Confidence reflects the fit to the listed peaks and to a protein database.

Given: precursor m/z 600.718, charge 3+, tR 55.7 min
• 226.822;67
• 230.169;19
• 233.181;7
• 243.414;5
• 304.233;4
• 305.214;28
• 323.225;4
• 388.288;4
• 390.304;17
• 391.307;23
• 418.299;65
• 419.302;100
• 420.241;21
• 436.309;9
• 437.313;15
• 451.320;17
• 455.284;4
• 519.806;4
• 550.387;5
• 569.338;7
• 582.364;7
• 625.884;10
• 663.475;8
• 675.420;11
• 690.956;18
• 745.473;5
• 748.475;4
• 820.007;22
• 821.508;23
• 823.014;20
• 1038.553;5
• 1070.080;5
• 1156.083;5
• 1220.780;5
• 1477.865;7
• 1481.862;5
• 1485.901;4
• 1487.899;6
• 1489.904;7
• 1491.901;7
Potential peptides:
* [TMTpro]-N[Deamidated]K[TMTpro]GEVLVK[TMTpro] - near certain
Molecular formula: C63[13C]21H145N13[15N]6O22; Share of listed intensity explained: 22%
Matched peaks:
tag ion 305.214
b1 420.241
y7++ 690.956
y1 451.320
b7++ 675.420
b6++ 625.884
y3 663.475
b5++ 569.338
y2 550.387
b3++ 455.284
b4++ 519.806

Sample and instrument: For digestion, trypsin was used. Spectrometer: Orbitrap Fusion Lumos.